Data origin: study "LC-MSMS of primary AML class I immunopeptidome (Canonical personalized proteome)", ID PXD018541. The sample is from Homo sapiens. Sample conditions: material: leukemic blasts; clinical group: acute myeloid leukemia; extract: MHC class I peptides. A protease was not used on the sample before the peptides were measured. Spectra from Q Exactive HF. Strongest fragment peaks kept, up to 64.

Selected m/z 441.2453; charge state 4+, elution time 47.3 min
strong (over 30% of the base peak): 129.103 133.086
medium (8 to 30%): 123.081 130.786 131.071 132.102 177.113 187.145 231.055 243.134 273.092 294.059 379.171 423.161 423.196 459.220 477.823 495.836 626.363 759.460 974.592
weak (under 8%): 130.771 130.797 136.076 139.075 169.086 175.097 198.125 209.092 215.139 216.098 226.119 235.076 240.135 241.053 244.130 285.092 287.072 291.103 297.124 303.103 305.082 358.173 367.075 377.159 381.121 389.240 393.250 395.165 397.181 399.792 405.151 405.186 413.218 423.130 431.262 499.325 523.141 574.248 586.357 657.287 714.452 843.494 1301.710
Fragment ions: 132.102: y1, 389.240: y3, 759.460: y6, 974.592: y8, 244.130: b2, 358.173: b3, 459.220: b4, 574.248: b5, 243.134: y2-H2O, 586.357: y10-NH3++, 226.119: b2-H2O, 657.287: b6-H2O
Candidate: DKNTDTLSKKELKEL
P(correct): 0.99
Close rivals: none close
Modifications: none
Monoisotopic mass: 1760.9520 Da
Share of listed intensity explained: 16%
Backbone bonds with an ion: 8 of 14
From protein: Filaggrin (FLG, P20930)
Stretches of unproven order: D1-K2, T6-L7, S8-K9, K10-L12, K13-E14